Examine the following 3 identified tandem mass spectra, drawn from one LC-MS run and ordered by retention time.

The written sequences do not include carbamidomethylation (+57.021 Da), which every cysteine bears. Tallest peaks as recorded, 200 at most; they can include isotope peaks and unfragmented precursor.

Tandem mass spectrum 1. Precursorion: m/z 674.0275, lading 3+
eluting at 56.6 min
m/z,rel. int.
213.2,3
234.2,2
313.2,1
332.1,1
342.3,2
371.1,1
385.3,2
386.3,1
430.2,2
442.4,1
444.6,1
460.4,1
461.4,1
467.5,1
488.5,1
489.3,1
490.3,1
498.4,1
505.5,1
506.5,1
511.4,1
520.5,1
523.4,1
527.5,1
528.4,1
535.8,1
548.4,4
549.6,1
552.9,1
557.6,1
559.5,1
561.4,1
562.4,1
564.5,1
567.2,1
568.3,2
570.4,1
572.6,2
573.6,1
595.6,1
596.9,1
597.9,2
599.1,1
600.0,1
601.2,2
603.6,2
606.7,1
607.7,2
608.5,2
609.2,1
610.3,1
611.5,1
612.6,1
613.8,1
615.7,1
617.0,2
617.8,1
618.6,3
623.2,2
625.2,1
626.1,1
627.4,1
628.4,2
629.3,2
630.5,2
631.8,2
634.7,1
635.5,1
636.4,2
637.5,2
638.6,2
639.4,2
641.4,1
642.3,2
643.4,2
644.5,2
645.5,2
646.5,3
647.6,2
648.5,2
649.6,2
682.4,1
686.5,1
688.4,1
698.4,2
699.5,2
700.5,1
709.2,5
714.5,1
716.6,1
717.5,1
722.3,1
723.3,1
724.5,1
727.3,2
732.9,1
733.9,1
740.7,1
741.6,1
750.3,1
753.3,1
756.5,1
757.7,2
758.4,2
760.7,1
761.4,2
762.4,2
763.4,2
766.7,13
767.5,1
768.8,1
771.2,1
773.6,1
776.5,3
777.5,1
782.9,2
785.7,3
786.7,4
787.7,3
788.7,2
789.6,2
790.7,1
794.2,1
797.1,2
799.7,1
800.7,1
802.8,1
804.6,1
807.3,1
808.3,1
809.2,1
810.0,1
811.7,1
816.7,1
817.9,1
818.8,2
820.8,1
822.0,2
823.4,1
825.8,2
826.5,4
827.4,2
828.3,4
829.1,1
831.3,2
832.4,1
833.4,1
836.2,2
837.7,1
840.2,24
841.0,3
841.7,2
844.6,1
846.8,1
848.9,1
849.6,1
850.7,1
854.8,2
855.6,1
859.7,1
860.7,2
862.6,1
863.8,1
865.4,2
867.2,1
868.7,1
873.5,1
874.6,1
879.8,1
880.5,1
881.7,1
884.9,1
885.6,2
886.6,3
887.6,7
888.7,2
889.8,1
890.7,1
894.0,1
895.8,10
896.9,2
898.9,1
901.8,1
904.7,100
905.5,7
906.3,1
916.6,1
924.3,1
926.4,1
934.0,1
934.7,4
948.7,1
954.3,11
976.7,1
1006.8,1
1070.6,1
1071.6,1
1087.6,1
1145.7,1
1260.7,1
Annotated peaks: 548.4 y_5, 776.5 y_7 +ID, 709.2 y_13^2, 766.7 y_14^2 +D, 840.2 y_15^2 +F, 904.7 y_16^2 +E, 954.3 y_17^2 +V, 213.2 b_2 +IV, 623.2 b_11^2, 895.8 y_16-18^2, 549.6 y_5+i, 777.5 y_7+i
Call: IVEFDLAQQTVIDAKDSK, firm, 99%
Mods: none
Bond coverage: 7 of 17

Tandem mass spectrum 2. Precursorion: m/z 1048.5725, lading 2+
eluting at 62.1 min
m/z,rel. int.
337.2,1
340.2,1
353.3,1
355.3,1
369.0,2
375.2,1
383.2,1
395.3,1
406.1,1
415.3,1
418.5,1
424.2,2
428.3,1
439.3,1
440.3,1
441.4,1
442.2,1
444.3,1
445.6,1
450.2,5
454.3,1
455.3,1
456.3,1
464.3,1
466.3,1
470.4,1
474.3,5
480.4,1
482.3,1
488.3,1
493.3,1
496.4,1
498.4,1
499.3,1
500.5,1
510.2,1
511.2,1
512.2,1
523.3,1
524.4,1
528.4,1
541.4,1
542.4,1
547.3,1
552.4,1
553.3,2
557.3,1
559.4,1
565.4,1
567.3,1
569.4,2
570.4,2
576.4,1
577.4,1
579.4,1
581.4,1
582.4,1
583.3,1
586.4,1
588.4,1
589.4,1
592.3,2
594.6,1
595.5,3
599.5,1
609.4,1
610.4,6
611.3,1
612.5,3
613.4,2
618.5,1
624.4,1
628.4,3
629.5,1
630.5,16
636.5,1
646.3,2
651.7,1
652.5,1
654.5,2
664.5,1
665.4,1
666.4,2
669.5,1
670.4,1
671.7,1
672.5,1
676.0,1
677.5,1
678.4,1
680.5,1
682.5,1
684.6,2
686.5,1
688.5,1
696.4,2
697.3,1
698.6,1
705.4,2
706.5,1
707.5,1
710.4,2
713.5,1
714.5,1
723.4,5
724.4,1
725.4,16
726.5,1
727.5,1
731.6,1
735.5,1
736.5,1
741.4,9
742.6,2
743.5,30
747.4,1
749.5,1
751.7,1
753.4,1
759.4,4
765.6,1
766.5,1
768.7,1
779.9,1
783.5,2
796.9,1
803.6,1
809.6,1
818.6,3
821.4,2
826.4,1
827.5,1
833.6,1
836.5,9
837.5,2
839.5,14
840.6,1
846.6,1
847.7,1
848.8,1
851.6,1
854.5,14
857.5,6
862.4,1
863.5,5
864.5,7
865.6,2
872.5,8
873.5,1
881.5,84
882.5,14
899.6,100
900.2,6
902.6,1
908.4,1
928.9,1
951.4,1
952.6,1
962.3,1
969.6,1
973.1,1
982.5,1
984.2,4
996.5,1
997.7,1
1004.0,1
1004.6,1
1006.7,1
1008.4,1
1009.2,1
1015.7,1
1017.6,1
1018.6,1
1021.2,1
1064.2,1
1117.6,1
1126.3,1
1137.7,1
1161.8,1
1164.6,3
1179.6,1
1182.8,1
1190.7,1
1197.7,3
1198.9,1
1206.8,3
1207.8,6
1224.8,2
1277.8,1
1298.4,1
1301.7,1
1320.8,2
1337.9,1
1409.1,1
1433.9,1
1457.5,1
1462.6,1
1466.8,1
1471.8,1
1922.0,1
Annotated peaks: 474.3 y_4, 630.5 y_5 +R, 899.6 y_8 +PGD, 1224.8 y_11 +PLD, 984.2 y_19^2, 759.4 b_8, 872.5 b_9 +L, 1197.7 b_12 +PLD, 612.5 y_5-18, 881.5 y_8-18, 1206.8 y_11-18, 1207.8 y_11-17, 628.4 b_7-18, 741.4 b_8-18, 854.5 b_9-18, 629.5 b_7-18+i, 873.5 b_9+i, 1198.9 b_12+i
Call: EAATSSVLLPLDPGDRVSLR, good, 90%
Mods: none
Bond coverage: 6 of 19

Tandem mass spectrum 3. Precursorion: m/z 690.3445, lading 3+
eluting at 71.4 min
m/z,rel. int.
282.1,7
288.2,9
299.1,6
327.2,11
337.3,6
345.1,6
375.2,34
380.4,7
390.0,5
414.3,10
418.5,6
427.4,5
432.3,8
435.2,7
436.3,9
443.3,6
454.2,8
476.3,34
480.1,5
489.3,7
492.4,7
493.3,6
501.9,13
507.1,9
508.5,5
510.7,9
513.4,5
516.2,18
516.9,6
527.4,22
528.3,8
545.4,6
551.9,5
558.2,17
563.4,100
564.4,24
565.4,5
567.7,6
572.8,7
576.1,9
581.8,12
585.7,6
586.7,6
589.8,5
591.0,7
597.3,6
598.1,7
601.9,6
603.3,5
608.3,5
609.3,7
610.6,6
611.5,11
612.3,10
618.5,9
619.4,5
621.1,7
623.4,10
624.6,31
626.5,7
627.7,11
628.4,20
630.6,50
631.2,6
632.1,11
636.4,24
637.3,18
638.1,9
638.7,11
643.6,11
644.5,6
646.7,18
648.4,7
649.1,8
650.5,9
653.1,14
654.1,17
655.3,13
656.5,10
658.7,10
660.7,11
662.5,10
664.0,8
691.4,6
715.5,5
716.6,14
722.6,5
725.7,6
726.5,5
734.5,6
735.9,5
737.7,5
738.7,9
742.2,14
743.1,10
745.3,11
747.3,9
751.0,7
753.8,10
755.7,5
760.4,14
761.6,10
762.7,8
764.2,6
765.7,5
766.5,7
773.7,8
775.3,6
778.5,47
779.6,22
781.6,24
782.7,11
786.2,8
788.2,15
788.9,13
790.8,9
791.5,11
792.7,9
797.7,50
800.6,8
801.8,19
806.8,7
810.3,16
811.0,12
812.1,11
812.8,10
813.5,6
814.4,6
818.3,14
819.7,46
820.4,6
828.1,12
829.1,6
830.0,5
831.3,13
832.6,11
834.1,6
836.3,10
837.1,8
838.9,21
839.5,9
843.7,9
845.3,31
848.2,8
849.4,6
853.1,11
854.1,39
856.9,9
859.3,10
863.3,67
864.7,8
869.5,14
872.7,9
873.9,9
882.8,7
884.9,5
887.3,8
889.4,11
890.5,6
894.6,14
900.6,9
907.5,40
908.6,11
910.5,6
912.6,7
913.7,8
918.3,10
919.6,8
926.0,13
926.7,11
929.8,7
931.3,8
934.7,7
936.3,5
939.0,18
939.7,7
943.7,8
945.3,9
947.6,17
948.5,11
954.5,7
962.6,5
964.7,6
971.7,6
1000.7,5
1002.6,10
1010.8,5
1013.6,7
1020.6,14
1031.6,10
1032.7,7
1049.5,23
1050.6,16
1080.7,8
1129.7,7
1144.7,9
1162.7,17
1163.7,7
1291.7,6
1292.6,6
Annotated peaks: 288.2 y_2 +LR, 375.2 y_3 +S, 476.3 y_4 +T, 563.4 y_5 +S, 778.5 y_7 +SQ, 907.5 y_8 +E, 1020.6 y_9 +L, 747.3 y_13^2, 819.7 y_15^2 +GS, 863.3 y_16^2 +S, 919.6 y_17^2 +L, 432.3 b_5, 489.3 b_6 +G, 1049.5 b_11, 1162.7 b_12 +L, 1291.7 b_13 +E, 797.7 b_16^2 +SQS, 760.4 y_7-18, 854.1 y_16-18^2, 327.2 b_4-18, 564.4 y_5+i, 779.6 y_7+i, 908.6 y_8+i, 1050.6 b_11+i, 1163.7 b_12+i, 1292.6 b_13+i
Call: GSSLSGSLCSLLESQSTSLR, firm, 99%
Mods: only the fixed ones
Bond coverage: 12 of 19

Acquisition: Organisms in this study: Mus musculus and Rattus norvegicus. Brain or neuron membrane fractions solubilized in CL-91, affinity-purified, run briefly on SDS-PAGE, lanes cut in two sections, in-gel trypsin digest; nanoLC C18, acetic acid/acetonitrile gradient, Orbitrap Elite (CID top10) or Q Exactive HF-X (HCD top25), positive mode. Conditions of this sample: material: brain membrane fraction; treatment: affinity purification with anti-NRX1-3; method: Orbitrap Elite, CID top10. The proteins had been digested by trypsin. MS/MS fragmentation: CID. Fragments were measured at unit resolution, so match them within 0.5 m/z.